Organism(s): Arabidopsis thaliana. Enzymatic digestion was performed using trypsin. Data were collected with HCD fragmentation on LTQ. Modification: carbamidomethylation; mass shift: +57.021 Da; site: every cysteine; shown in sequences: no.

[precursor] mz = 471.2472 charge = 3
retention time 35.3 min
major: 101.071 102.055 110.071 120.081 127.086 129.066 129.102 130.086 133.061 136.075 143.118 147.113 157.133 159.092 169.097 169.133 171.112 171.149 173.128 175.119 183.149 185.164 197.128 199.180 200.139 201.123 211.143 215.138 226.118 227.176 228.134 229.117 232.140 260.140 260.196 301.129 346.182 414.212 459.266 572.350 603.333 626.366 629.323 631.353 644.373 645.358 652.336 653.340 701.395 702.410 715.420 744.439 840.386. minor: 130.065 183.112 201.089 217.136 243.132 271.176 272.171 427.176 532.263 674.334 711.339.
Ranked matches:
1) YHLPEAELLNGR: near certain, 99%
Monoisotopic mass: 1410.7256 Da | Share of listed intensity explained: 33% | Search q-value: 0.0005 | Precursor neutral mass: 1410.720 Da
Peak annotations: 102.055 = Imm-E, 110.071 = Imm-H, 136.075 = Imm-Y, 175.119 = y1, 232.140 = y2, 301.129 = b2, 346.182 = y3, 414.212 = b3, 459.266 = y4, 572.350 = y5, 701.395 = y6, 711.339 = b6, 840.386 = b7